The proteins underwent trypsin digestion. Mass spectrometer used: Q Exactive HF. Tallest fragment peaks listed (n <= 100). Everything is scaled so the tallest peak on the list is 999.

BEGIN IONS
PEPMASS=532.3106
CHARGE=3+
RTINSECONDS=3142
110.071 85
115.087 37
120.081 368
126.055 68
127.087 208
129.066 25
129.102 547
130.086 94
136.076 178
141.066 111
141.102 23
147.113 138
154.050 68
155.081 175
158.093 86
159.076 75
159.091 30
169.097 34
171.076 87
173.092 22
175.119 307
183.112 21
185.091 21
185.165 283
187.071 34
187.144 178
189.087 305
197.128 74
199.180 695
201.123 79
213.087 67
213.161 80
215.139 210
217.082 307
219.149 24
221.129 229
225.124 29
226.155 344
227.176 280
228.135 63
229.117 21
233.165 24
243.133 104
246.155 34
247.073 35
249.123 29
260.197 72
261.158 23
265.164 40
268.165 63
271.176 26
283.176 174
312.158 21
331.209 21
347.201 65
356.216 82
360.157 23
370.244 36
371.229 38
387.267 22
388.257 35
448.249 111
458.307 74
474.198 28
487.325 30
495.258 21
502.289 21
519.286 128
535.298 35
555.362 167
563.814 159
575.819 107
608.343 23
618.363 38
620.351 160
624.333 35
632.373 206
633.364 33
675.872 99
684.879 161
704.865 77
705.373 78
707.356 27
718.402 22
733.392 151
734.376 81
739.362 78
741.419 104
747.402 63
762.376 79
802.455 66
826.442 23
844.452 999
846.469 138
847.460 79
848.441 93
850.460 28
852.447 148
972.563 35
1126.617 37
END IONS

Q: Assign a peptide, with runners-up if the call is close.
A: LLELGPKPDIATTAR [near certain, 99%]

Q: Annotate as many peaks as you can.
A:
y(1)-NH3	158.09
y(1)	175.12
a(2)	199.18
b(2)	227.18
y(2)	246.16
LGP internal	268.17
GPK internal	283.18
y(3)	347.20
b(3)	356.22
y(4)	448.25
y(5)	519.29
y(10)++	535.30
y(11)++	563.81
y(12)++	620.35
y(6)	632.37
y(13)-H2O++	675.87
y(13)++	684.88
y(14)++	741.42
y(7)	747.40
y(8)-H2O	826.44
y(8)	844.45
y(9)	972.56
y(11)	1126.62
Probable co-eluting peptide: SEIDMVQIK (2+, m/z 531.78): y(1) 147.11, b(2) 217.08, y(2) 260.20, y(3) 388.26, y(4) 487.33, y(5) 618.36, y(6) 733.39, y(7) 846.47